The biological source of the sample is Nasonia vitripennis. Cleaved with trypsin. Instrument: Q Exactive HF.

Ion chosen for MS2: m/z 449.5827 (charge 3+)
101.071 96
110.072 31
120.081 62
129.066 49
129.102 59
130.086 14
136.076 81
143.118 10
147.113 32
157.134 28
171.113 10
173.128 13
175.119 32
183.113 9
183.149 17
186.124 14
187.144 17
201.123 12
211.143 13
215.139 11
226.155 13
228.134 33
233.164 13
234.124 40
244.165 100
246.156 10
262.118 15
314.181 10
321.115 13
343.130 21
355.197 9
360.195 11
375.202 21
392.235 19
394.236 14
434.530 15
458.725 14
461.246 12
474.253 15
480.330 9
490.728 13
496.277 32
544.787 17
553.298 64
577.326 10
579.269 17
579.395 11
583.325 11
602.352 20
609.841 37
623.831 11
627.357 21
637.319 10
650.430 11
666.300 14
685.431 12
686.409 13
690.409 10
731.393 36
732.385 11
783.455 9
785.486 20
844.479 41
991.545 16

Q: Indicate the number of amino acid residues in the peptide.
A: The peptide has 12 residues.

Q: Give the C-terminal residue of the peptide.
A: Lysine, K.

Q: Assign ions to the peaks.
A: 101.071 a2 | 120.081 imm F | 129.066 b2 | 129.102 y1-18 | 130.086 y1-17 | 147.113 y1 | 226.155 y2-18 | 228.134 internal IN | 234.124 internal NF-28 | 244.165 y2 | 262.118 internal NF | 355.197 y3-18 | 375.202 internal INF | 474.253 y4 | 496.277 y8^2 | 544.787 y9-17^2 | 553.298 y9^2 | 602.352 y5 | 609.841 y10^2 | 731.393 y6 | 844.479 y7 | 991.545 y8

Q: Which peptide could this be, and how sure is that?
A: GAINFLEKTEPK (99%)

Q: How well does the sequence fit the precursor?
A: Using the theoretical m/z of 449.5820, one obtains an error of +1.6 ppm.

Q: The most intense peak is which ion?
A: The peak at m/z 244.165 is the ion y2, which here means the last 2 residues (PK), charge 1+.